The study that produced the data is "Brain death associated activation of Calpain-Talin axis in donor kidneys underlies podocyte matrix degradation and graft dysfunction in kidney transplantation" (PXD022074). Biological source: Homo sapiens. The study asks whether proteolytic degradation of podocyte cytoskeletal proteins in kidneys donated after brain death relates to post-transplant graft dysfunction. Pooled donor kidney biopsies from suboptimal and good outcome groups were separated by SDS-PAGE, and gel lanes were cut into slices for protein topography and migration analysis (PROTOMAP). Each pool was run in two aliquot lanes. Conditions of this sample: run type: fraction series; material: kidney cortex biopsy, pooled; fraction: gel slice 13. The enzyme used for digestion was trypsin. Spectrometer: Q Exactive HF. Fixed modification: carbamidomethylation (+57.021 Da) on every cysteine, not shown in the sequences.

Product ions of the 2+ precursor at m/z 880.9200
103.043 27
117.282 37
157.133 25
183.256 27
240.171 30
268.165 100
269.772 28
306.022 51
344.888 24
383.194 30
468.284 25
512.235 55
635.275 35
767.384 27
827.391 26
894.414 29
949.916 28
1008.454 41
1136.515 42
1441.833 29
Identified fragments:
ion	m/z
y5	635.275
y7	894.414
y8	1008.454
y9	1136.515
b2	268.165
b3	383.194
b4	512.235
a2	240.171
Peptide matches:
* [+26.0157]-LQDEIQNMKEEMAR (0.85)
* anything else (0.15)
Mods: an acetaldehyde adduct on the N-terminus; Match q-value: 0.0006; From protein: Vimentin (VIM, P08670); Residues: 365-378; Organism: Homo sapiens